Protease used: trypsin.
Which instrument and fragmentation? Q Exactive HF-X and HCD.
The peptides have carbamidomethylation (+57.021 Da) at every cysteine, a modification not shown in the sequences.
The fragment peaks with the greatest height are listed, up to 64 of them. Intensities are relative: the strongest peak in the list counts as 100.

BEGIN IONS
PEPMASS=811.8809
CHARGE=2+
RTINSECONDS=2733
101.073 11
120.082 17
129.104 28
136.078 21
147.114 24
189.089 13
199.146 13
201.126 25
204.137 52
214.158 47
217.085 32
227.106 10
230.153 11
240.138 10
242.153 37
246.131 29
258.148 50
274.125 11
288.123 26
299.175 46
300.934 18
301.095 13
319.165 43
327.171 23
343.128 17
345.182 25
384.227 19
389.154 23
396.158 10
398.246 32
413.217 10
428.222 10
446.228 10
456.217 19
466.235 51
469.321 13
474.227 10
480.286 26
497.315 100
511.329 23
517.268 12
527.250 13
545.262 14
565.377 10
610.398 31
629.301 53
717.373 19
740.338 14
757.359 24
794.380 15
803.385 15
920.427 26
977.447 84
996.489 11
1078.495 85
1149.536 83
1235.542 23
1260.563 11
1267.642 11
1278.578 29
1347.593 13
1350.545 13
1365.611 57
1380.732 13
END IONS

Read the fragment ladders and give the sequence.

Precursor record: m/z 811.8809 | charge 2+ | neutral mass 1621.747 Da.

y ladder, starting at 19.018 for water plus a proton, read from the C-terminus:
y1 147.114: +128.096 = K
y2 204.137: +57.023 = G
y3 319.165: +115.028 = D
y4 466.235: +147.070 = F
y5 629.301: +163.066 = Y
y6 757.359: +128.058 = Q
y7 920.427: +163.068 = Y
y8 977.447: +57.020 = G
y9 1078.495: +101.048 = T
y10 1149.536: +71.041 = A
y11 1278.578: +129.042 = E
y12 1365.611: +87.033 = S
Interval from the last y ion to the full peptide (MH+): 257.14 = maybe E + K, or R + T; order not shown

b series, read from the N-terminus, beginning at a proton (1.007):
b? 258.148: +257.141 = maybe E + K, or R + T; order not shown
b? 345.182: +87.034 = S
b? 474.227: +129.045 = E
b? 545.262: +71.035 = A

These steps get as far as <gap 257.141>SEATGYQYFDGK, leaving the gaps open.

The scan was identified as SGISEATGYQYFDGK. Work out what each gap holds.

SGI accounts for the 257.141 gap (calc. 257.138).
Calculated mass 1621.726 Da; observed 1621.747 Da.

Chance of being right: 99%
Peak assignments: 1078.495 (y(9)), 977.447 (y(8)), 1149.536 (y(10)), 1365.611 (y(12)), 629.301 (y(5)), 204.137 (y(2)), 466.235 (y(4)), 258.148 (b(3)), 319.165 (y(3)), 217.085 (internal-SE), 1278.578 (y(11)), 129.104 (y(1)-H2O), 920.427 (y(7)), 288.123 (internal-SEA), 345.182 (b(4)), 201.126 (internal-IS), 757.359 (y(6)), 147.114 (y(1)), 327.171 (b(4)-H2O), 136.078 (Y immonium), 456.217 (b(5)-H2O), 120.082 (F immonium), 740.338 (y(6)-NH3), 545.262 (b(6)), 189.089 (internal-SE-CO), 1347.593 (y(12)-H2O), 527.250 (b(6)-H2O), 517.268 (a(6)), 230.153 (a(3)), 101.073 (Q immonium), 1260.563 (y(11)-H2O), 474.227 (b(5)), 240.138 (b(3)-H2O), 446.228 (a(5))